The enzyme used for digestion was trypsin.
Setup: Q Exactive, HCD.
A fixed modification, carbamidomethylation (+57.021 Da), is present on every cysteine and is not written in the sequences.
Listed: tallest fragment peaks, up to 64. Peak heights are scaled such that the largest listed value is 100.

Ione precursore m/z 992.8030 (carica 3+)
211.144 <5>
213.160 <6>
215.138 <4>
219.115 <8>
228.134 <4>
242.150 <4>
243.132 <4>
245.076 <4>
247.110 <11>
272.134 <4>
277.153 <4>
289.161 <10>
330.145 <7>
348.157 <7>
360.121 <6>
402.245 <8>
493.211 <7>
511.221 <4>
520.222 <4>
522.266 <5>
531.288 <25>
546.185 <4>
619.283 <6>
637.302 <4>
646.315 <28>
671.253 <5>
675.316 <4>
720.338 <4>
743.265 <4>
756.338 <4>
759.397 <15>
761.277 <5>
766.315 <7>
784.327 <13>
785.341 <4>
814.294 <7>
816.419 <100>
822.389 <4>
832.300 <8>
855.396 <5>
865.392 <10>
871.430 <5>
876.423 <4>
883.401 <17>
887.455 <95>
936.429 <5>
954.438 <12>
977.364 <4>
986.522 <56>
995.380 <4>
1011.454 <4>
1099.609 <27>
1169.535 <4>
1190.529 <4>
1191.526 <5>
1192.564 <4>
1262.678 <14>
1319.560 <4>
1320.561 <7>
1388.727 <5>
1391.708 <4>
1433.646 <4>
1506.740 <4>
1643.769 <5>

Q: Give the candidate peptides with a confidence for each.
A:
* M(+15.99)VTYCLVAGGTGPM(+15.99)DEYLVAGIDEINR | 90%

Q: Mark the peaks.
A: y7 816.419 | y8 887.455 | y9 986.522 | y5 646.315 | y10 1099.609 | y4 531.288 | b7 883.401 | y6 759.397 | y11 1262.678 | b6 784.327 | b8 954.438 | b2 247.110 | y2 289.161 | b7-H2O 865.392 | y3 402.245 | a2 219.115 | b3 348.157 | b3-H2O 330.145 | b4-H2O 493.211 | int(PM(+15.99)D) 360.121 | int(LV) 213.160 | b5 671.253 | b8-H2O 936.429 | y2-NH3 272.134 | y13 1506.740 | y12 1391.708 | int(DE) 245.076 | int(AGI) 242.150 | b9 1011.454 | b11 1169.535 | int(EI-CO) 215.138 | int(YL) 277.153 | int(EI) 243.132 | a6 756.338 | b6-CH4SO 720.338 | b4 511.221 | int(IN) 228.134